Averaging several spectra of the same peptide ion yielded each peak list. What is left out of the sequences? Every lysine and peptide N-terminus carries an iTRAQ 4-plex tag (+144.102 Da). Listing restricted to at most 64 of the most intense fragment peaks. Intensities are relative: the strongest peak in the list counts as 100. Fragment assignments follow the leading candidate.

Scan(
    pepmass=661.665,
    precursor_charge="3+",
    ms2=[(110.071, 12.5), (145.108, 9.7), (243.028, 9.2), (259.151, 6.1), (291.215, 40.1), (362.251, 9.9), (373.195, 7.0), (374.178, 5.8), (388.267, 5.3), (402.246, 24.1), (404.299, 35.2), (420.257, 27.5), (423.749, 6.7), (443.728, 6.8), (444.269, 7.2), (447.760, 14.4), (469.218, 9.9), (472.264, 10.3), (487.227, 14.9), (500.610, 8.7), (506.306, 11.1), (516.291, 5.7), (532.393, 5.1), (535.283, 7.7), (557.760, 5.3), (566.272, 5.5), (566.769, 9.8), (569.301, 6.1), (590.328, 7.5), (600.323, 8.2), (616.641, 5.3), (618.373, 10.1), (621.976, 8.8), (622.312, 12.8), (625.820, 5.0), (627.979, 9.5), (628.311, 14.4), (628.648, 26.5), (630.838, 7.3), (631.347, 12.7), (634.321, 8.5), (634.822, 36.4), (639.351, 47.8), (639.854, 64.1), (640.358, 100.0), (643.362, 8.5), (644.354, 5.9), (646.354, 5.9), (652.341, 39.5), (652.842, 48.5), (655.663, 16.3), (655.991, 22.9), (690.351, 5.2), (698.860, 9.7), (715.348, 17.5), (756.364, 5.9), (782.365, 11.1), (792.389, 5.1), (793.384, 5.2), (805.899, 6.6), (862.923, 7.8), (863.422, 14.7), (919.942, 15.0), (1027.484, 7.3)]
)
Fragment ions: y1 = 291.215; y2 = 420.257; y3 = 535.283; y5 2+ = 447.760; y7 2+ = 569.301; y8 2+ = 634.822; y10 2+ = 756.364; y11 2+ = 805.899; y12 2+ = 862.923; b1 = 259.151; b2 = 373.195; b3 = 472.264; b4 = 600.323; b5 = 715.348; b11 2+ = 782.365; y2-H2O = 402.246; y8-H2O 2+ = 625.820; a3 = 444.269; parent-H2O 3+ = 655.663; parent-NH3 3+ = 655.991; whole tag = 145.108; y12 2+ 13C = 863.422
Putative peptide: NNVQDMNESKDEK
How sure: very high, 99%
Modified residues: only the fixed ones
Formula: C72[13C]9H135N22[15N]3O30S
Monoisotopic mass: 1981.9740 Da
Share of listed intensity explained: 32%
Residues the ladder does not order: N7-E8, S9-K10

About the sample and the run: Biological source: Plasmodium falciparum. MS2 fragmentation method: HCD.